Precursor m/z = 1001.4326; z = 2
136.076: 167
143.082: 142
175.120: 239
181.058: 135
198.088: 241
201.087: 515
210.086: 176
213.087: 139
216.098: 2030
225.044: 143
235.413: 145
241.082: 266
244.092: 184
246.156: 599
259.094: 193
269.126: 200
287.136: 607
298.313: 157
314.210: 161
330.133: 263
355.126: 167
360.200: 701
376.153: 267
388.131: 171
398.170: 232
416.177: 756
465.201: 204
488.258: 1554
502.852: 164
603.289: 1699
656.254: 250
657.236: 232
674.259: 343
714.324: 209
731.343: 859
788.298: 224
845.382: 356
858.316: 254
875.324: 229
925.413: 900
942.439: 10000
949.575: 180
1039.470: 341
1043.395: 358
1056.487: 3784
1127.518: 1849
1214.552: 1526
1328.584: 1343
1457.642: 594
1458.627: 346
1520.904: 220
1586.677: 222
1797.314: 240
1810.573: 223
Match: NTAEEENSANPNQDQNAR [99%]
Formula: C76H120N28O36 | Calculated mass: 2000.8420 Da | Matched intensity: 91% | From protein: 5-hydroxytryptamine receptor 2C (HTR2C, P28335) | Residues: 270-287 | Organism: Homo sapiens | Precursor neutral mass: 2000.851 Da
Interpreted peaks:
mz,ion
175.120,y1
246.156,y2
360.200,y3
488.258,y4
603.289,y5
731.343,y6
845.382,y7
942.439,y8
1056.487,y9
1127.518,y10
1214.552,y11
1328.584,y12
1457.642,y13
1586.677,y14
216.098,b2
287.136,b3
416.177,b4
674.259,b6
788.298,b7
875.324,b8
714.324,y6-NH3
925.413,y8-NH3
1039.470,y9-NH3
198.088,b2-H2O
269.126,b3-H2O
398.170,b4-H2O
656.254,b6-H2O
657.236,b6-NH3
858.316,b8-NH3
1043.395,b10-NH3
201.087,int. AE
241.082,int. EE-H2O
244.092,int. EN
259.094,int. EE
330.133,int. AEE

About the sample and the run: The biological source of the sample is Homo sapiens. The peptides result from digestion with trypsin. Fragmentation technique: HCD.